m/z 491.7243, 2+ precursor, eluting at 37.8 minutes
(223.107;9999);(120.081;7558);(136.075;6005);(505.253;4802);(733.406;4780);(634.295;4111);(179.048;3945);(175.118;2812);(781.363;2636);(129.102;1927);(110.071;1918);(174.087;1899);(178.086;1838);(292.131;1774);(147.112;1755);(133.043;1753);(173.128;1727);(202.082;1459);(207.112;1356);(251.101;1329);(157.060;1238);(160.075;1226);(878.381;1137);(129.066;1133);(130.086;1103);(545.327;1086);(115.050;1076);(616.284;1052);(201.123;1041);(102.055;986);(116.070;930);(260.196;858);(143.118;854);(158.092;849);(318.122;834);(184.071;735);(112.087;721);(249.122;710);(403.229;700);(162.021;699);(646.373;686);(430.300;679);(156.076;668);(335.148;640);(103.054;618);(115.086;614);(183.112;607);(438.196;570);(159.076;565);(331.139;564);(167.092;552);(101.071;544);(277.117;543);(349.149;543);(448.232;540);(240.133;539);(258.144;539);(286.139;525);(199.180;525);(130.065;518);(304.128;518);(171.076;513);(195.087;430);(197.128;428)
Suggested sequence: NSFEGLC[+57.0215]R
How sure: very high, 99%
Theoretical neutral mass: 981.4338 Da
Explained intensity: 35%
Bonds covered: 6 of 7
Observed mass: 981.434 Da
Ion assignments:
102.055: immonium E
112.087: immonium R-NH3
120.081: immonium F
133.043: immonium C(cam)
158.092: y1-NH3
174.087: a2
175.118: y1
184.071: b2-H2O
202.082: b2
318.122: y2-NH3
331.139: b3-H2O
335.148: y2
349.149: b3
448.232: y3
505.253: y4
616.284: y5-H2O
634.295: y5
781.363: y6

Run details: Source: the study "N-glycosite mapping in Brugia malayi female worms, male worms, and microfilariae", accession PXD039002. The sample derives from Brugia malayi. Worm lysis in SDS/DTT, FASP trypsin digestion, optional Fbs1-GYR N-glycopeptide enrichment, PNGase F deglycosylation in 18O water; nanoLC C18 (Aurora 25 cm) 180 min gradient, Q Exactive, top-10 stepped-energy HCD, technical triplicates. The sample: material: microfilariae; time: microfilariae; treatment: PNGase F deglycosylation in 18O water; extract: total tryptic peptides (no enrichment). Digestion protease: trypsin. Measured on Q Exactive (HCD).